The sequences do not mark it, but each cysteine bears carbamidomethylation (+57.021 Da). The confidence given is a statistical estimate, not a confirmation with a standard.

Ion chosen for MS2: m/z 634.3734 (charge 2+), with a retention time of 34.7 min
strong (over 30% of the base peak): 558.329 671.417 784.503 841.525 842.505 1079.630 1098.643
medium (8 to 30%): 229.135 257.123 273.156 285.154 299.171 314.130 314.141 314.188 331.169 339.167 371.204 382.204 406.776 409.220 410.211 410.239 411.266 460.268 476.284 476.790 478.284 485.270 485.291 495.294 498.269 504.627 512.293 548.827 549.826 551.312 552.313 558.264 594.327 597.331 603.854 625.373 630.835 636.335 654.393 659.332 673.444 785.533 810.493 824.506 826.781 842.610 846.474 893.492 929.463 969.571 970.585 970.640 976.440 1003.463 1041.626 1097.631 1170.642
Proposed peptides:
#1 AVGAQGLIVNVAR	confident, 99%
PTMs: none
Calculated mass: 1266.7408 Da
Mass error: -6.8 ppm
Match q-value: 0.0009
From protein: Gluconate 2-dehydrogenase (CCNA_02230, A0A0H3C9W1)
Protein's organism: Caulobacter vibrioides
Peak assignments:
558.329 → y5
671.417 → y6
784.503 → y7
841.525 → y8
969.571 → y9
485.291 → y9^2
1097.631 → y11
299.171 → b4
597.331 → b7
654.393 → y6-NH3
824.506 → y8-NH3
476.790 → y9-NH3^2
512.293 → y10-NH3^2
409.220 → b5-H2O
410.211 → b5-NH3
625.373 → precursor-H2O^2
257.123 → int. GAQ
285.154 → int. NVA

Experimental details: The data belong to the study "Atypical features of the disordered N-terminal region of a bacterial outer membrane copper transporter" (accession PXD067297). Origin (species): Caulobacter vibrioides NA1000. The peptides come from proteins digested with trypsin. These spectra were measured on timsTOF Pro.